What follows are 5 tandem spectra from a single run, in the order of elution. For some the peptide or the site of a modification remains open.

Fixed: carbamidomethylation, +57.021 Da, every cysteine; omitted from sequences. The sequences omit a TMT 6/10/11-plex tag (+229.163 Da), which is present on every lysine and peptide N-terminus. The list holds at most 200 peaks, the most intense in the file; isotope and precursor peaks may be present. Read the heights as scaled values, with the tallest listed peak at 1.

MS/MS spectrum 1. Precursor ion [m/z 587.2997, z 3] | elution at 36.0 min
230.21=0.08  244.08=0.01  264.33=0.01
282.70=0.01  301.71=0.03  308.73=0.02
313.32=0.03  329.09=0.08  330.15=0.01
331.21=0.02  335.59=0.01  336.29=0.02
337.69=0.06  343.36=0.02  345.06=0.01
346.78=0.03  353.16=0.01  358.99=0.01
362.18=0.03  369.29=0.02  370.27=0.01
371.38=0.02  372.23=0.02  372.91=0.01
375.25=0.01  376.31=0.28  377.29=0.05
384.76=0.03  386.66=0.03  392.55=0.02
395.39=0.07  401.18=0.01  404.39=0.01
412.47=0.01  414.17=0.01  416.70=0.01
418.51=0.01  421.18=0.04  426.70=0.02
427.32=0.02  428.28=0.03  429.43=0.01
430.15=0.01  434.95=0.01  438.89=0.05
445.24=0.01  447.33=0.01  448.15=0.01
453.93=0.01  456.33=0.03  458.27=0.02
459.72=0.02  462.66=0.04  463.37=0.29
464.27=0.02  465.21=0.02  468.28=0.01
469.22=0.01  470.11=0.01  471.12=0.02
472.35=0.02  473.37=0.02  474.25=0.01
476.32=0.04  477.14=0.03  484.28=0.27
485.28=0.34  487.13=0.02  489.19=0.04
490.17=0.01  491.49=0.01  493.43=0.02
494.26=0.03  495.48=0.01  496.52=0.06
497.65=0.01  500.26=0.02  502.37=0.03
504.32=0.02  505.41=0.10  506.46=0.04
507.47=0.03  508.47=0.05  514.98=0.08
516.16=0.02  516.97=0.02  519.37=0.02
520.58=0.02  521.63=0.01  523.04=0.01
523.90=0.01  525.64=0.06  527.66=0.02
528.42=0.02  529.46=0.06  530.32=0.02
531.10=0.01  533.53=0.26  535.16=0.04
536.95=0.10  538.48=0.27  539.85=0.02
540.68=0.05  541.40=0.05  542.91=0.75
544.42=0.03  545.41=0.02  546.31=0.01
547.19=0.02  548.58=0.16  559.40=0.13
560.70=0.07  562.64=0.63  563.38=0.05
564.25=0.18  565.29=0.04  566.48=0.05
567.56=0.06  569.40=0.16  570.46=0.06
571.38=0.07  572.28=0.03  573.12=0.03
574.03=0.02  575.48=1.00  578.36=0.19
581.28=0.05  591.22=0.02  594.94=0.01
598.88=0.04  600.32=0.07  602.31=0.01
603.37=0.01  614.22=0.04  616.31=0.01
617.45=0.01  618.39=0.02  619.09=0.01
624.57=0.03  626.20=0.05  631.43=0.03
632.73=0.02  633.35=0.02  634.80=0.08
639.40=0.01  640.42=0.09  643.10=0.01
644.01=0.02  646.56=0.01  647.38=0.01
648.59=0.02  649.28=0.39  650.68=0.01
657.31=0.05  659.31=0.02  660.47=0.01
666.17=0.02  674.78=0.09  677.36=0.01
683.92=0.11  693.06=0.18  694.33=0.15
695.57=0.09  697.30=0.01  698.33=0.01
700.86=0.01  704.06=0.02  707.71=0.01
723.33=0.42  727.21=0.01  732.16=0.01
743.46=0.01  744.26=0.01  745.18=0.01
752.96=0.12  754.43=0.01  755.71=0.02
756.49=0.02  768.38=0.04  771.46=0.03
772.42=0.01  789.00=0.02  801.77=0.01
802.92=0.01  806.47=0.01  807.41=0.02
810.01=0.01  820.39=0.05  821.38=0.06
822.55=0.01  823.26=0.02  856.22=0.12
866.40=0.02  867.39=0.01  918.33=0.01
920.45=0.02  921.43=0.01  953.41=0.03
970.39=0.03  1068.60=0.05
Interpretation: LLDS[Phospho]QSDQTSK
Assignment confidence: favoured, 80%
Other contenders: LLDSQS[Phospho]DQTSK (outside chance, 15%)
The doubt is over which residue is modified.
Protein: Exonuclease 1 (EXO1, Q9UQ84)
Peak assignments, assuming the first:
y1 376.31
y1 13C 377.29
b2 456.33
y2 463.37
y2 13C 464.27
y3 564.25
y3 13C 565.29
b3 571.38
b3 13C 572.28
b4-H3PO4 or b9-H2O++ 640.42
b9++ 649.28
b10-H2O++ 683.92
b10++ 693.06
b6 953.41
b7 1068.60

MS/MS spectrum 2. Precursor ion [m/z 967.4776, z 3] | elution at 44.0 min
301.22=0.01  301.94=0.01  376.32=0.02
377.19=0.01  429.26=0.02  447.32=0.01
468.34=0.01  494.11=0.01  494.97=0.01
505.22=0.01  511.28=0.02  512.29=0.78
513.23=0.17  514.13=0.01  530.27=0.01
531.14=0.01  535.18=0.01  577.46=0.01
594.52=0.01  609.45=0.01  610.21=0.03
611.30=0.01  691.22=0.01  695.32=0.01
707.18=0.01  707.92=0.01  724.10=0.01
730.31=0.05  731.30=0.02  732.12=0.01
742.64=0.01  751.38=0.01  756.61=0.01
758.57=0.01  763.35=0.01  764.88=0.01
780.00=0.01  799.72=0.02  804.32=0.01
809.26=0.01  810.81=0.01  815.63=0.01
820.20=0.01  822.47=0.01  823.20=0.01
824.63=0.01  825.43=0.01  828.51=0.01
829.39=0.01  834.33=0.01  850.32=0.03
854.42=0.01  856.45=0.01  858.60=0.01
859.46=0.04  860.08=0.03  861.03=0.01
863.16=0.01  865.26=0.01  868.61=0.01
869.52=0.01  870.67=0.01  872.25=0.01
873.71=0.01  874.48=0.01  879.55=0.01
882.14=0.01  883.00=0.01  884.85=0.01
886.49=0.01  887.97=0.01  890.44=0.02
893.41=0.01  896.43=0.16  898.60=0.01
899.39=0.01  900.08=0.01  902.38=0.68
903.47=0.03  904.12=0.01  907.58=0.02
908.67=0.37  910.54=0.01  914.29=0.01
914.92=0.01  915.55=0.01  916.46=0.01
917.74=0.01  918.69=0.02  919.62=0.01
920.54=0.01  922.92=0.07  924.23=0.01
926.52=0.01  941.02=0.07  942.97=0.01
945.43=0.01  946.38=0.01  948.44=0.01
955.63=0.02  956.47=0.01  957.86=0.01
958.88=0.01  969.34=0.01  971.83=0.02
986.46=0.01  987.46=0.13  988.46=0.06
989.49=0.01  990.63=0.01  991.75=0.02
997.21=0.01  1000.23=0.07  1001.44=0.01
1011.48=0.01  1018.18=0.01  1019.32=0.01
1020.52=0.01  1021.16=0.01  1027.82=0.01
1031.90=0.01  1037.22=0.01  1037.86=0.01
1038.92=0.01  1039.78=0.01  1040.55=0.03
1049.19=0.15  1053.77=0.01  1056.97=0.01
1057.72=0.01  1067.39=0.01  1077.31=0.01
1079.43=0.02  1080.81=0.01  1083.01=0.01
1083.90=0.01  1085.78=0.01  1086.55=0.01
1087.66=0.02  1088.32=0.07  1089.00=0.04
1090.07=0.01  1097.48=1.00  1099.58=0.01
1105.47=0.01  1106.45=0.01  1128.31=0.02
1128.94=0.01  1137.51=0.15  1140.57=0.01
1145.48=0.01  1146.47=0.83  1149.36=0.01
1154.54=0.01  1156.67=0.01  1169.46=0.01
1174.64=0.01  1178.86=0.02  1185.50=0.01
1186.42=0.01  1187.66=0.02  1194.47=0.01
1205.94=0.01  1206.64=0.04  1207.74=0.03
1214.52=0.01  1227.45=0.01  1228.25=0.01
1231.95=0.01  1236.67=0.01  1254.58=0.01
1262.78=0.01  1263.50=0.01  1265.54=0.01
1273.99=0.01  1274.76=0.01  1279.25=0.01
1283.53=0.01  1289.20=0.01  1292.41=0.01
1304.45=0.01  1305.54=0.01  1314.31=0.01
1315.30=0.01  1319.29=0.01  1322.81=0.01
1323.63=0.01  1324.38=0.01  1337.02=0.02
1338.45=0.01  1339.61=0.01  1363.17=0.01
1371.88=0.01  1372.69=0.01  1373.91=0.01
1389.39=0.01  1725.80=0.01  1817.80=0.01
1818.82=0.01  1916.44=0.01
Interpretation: AQT[Phospho]PPGPSLSGSKS[Phospho]PCPQEK
Assignment confidence: outside chance, 35%
Other contenders: AQTPPGPS[Phospho]LSGSKS[Phospho]PCPQEK (outside chance, 35%); AQTPPGPSLS[Phospho]GSKS[Phospho]PCPQEK (outside chance, 20%); AQTPPGPSLSGS[Phospho]KS[Phospho]PCPQEK (outside chance, 10%)
The doubt is over which residue is modified.
Protein: Serine/arginine repetitive matrix protein 2 (SRRM2, Q9UQ35)
Peak assignments, assuming the first:
y1 376.32
y1 13C 377.19
b2 429.26
b3-H3PO4 512.29
b3-H3PO4 13C 513.23
b3 610.21
b3 13C 611.30
y4 730.31
y4 13C 731.30
y5 890.44
b14-H3PO4++ 908.67
y13-H3PO4++ 922.92
y6 987.46
y6 13C 988.46
y15-H3PO4++ 1000.23
y15++ 1049.19
y16++ 1097.48
y17++ 1146.47

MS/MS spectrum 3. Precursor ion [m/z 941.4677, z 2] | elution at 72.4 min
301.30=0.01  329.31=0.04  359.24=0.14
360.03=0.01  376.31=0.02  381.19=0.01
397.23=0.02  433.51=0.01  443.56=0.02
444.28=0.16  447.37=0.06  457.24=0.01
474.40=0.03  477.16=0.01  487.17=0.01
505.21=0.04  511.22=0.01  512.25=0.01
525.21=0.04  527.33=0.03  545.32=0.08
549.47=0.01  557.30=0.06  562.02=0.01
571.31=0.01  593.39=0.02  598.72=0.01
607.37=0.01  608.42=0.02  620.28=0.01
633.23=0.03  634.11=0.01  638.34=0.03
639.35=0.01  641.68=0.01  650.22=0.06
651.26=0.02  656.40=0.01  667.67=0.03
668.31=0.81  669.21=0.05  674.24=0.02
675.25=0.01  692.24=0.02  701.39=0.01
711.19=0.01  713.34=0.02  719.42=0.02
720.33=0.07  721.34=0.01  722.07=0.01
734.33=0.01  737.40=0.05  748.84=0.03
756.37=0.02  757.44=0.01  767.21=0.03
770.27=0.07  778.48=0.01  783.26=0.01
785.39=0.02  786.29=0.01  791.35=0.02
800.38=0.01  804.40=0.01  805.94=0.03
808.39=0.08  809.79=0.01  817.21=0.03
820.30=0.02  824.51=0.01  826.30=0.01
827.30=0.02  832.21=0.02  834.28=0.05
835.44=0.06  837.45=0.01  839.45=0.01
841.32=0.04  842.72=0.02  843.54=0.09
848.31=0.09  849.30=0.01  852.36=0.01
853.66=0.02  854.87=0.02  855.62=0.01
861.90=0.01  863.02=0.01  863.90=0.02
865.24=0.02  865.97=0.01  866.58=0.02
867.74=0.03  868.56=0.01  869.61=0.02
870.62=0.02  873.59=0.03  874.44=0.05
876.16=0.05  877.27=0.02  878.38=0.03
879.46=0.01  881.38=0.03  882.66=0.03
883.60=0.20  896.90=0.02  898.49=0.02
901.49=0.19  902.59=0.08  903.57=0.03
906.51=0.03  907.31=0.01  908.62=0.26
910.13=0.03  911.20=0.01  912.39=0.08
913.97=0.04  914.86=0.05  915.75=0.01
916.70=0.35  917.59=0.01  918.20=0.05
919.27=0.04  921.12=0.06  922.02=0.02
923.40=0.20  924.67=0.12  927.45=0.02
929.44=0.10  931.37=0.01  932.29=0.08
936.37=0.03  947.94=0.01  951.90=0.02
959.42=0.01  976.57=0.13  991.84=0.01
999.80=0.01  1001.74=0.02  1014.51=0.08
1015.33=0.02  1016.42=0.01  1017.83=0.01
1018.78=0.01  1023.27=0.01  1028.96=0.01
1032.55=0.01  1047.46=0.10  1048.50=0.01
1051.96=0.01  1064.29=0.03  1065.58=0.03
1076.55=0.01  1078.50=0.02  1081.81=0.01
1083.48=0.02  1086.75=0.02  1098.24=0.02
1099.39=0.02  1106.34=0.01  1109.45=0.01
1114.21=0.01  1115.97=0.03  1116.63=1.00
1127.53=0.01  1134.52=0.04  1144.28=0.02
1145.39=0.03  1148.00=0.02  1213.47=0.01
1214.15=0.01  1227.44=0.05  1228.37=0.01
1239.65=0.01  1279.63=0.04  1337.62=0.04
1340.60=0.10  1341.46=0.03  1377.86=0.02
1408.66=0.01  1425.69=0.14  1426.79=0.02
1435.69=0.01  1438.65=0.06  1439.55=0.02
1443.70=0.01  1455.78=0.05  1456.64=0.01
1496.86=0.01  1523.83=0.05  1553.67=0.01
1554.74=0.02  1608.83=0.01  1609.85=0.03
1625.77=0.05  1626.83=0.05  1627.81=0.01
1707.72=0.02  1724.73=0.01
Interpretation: VDLYQQAS[Phospho]PPDALR
Assignment confidence: secure, 99%
Other contenders: none in contention
Bond coverage: 10 of 13; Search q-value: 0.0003; Protein: Protein PRRC2A (PRRC2A, P48634)
Peak assignments:
b1 329.31
y3 359.24
b2 444.28
y4 474.40
b3 557.30
y6-H2O 650.22
y6-H2O 13C 651.26
y6 668.31
y6 13C 669.21
b4 720.33
b4 13C 721.34
y7-H3PO4 737.40
y8-H3PO4 808.39
y7-H2O 817.21
a5 820.30
y7 835.44
b5 848.31
b5 13C 849.30
prec-H2O++ 932.29
y9-H3PO4 936.37
b6 976.57
b7 1047.46
b7 13C 1048.50
b8-H3PO4 1116.63
y10-NH3 1145.39
y11-H3PO4 1227.44
y11-H3PO4 13C 1228.37
y12-H3PO4 1340.60
y12-H3PO4 13C 1341.46
b11-H3PO4 1425.69
b11-H3PO4 13C 1426.79
y12 1438.65
y12 13C 1439.55
y13-H3PO4 1455.78
y13-H3PO4 13C 1456.64
b11 1523.83
b13-H3PO4 1609.85

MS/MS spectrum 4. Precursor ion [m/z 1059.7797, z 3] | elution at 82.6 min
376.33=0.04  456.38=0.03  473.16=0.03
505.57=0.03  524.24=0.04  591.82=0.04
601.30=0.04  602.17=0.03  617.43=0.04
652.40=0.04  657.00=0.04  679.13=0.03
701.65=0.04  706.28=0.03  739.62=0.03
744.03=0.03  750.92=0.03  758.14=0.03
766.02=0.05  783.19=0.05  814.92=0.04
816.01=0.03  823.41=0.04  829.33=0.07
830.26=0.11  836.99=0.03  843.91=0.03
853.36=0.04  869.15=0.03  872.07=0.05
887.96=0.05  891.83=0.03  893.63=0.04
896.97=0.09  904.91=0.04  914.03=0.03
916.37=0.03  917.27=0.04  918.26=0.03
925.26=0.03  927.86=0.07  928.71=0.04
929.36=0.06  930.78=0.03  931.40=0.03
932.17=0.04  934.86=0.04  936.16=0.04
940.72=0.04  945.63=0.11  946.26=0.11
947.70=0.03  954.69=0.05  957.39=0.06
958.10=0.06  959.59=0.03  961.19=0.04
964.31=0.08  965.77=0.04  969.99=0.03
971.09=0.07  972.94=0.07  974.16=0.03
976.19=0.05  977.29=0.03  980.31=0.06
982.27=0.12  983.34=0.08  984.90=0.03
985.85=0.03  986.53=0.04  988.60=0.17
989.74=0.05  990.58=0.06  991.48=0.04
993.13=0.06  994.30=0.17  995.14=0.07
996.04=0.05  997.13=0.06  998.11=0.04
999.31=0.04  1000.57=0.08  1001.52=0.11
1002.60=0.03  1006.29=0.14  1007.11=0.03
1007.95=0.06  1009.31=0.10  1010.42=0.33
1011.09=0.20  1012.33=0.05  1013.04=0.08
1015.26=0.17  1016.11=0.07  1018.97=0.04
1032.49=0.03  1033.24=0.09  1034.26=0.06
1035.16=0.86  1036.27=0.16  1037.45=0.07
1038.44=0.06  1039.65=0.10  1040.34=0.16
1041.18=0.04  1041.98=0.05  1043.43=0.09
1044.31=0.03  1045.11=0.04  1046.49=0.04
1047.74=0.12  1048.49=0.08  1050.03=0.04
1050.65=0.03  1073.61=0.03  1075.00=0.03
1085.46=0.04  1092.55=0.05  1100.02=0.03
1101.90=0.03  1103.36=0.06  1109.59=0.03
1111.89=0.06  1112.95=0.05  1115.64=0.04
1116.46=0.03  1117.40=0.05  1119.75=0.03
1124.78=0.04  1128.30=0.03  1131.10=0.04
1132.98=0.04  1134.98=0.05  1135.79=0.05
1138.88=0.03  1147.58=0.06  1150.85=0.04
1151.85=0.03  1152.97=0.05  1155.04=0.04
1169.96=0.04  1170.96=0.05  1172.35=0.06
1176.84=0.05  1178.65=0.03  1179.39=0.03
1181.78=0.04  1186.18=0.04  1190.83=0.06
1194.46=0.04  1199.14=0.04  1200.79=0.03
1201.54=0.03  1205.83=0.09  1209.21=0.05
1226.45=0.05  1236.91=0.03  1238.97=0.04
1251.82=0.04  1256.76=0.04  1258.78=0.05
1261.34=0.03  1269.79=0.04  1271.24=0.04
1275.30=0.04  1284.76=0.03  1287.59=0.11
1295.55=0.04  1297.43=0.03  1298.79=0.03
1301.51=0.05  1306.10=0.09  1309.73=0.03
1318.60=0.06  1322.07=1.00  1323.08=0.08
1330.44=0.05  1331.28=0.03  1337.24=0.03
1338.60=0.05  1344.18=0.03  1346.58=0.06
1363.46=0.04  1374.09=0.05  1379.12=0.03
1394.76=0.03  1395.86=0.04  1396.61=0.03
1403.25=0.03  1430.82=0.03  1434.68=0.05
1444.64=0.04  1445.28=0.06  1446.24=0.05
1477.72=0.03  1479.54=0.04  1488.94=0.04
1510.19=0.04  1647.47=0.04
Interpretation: SHTVTTTASS[Phospho]FAENFSTSSSS[Phospho]FAYDR
Assignment confidence: outside chance, 10%
Other contenders: SHTVTTTAS[Phospho]SFAENFSTSSSS[Phospho]FAYDR (outside chance, 5%); SHTVTTTASS[Phospho]FAENFSTSSS[Phospho]SFAYDR (outside chance, 5%); SHTVTTTAS[Phospho]SFAENFSTSSS[Phospho]SFAYDR (outside chance, 5%)
The doubt is over which residue is modified.
Peak assignments, assuming the first:
y4 524.24
y14-H2O++ 830.26
b15-H3PO4++ 896.97
y7 925.26
b15++ 946.26
y8-H2O 994.30
y8-H2O 13C 995.14
a8 1000.57
y9-H3PO4 1001.52
y9-H3PO4 13C 1002.60
b8-H2O 1010.42
b17++ 1040.34
b9 1115.64
y11 1287.59

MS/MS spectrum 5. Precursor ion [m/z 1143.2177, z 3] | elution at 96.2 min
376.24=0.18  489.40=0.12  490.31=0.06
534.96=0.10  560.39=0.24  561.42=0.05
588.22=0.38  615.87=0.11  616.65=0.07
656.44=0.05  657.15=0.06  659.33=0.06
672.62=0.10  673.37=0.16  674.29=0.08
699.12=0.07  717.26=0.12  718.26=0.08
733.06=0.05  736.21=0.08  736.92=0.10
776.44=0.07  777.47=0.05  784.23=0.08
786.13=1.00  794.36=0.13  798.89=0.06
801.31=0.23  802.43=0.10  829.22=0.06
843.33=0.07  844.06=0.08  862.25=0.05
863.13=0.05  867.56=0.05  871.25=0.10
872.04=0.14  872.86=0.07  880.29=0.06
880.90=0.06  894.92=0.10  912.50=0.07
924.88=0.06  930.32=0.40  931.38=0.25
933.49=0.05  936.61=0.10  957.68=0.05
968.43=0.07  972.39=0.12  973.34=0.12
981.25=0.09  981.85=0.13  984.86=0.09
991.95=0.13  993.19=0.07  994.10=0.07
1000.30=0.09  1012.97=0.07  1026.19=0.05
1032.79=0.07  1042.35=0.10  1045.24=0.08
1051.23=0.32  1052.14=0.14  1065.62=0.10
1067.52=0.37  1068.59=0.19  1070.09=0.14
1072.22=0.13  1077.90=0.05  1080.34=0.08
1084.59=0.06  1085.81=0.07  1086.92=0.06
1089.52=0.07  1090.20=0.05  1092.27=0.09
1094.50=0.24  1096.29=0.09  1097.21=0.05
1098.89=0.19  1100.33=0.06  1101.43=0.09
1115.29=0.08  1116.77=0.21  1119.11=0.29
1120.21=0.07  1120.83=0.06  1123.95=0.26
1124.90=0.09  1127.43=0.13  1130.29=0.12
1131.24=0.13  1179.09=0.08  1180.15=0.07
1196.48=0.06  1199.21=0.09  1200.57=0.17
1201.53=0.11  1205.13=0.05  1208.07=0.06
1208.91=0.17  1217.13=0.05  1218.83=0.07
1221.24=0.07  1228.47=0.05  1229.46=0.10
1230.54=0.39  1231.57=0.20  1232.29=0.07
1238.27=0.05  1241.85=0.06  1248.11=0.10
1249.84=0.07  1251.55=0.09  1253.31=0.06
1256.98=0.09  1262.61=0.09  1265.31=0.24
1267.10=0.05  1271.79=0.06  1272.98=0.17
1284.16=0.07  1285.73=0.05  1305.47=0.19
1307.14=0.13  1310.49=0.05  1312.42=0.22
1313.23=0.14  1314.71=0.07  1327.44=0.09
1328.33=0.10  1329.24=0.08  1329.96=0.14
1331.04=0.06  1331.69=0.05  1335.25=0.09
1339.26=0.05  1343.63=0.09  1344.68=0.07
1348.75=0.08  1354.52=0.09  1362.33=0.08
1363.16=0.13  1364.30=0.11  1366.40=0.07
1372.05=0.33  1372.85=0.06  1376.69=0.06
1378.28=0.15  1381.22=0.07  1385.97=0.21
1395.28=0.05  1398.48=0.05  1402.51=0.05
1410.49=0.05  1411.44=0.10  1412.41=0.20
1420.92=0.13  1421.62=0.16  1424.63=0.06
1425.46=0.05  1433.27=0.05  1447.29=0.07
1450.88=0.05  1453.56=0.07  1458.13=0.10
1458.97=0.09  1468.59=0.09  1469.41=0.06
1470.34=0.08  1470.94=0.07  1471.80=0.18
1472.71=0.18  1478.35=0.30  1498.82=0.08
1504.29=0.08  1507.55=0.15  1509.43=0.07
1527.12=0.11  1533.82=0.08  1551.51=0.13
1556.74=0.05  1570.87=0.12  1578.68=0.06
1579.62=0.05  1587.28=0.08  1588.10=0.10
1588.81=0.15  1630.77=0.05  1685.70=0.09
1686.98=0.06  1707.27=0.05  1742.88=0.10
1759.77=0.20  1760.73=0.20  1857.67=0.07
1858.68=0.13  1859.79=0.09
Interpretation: SVGDES[Phospho]WEQTQEGDVGALYHEQLALK
Assignment confidence: probable, 95%
Other contenders: none in contention
Bond coverage: 18 of 25; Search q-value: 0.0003; Protein: Small subunit processome component 20 homolog (UTP20, O75691)
Peak assignments:
y1 376.24
y2 489.40
y3 560.39
y3 13C 561.42
b4 588.22
y4 673.37
y4 13C 674.29
b5 717.26
y12++ or b6-H3PO4 786.13
y5 801.31
y5 13C 802.43
y14++ or b13++ 872.04
b14-H3PO4++ 880.29
y6 930.32
y6 13C 931.38
y15++ 936.61
y17++ 1051.23
y7 1067.52
y7 13C 1068.59
b8-H3PO4 1101.43
b8 1199.21
b20-H3PO4++ 1200.57
b9-H3PO4 1229.46
y8 1230.54
y8 13C 1231.57
y21-H3PO4++ 1307.14
b9 1327.44
y9 1343.63
y9 13C 1344.68
y22-H3PO4++ 1372.05
b22++ 1378.28
b10-H2O 1410.49
y22++ or b24-H3PO4++ 1420.92
b24++ 1470.34
y11 1471.80
y11 13C 1472.71
y23++ 1478.35
y12 1570.87
b12 or y13 1685.70
y14 1742.88
b14 1857.67
b15-H3PO4 1858.68
b15-H3PO4 13C 1859.79

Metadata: Species: Homo sapiens. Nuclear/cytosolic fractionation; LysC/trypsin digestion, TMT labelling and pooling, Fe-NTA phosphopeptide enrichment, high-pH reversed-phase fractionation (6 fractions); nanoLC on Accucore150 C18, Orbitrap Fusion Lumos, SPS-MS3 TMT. Experimental condition: strain: HEK293T; material: cells; extract: phosphopeptide enrichment (Fe-NTA); fraction: 5. Protease: trypsin. Setup: Orbitrap Fusion Lumos, CID. Fragment masses are of low resolution, good to about 0.5 m/z.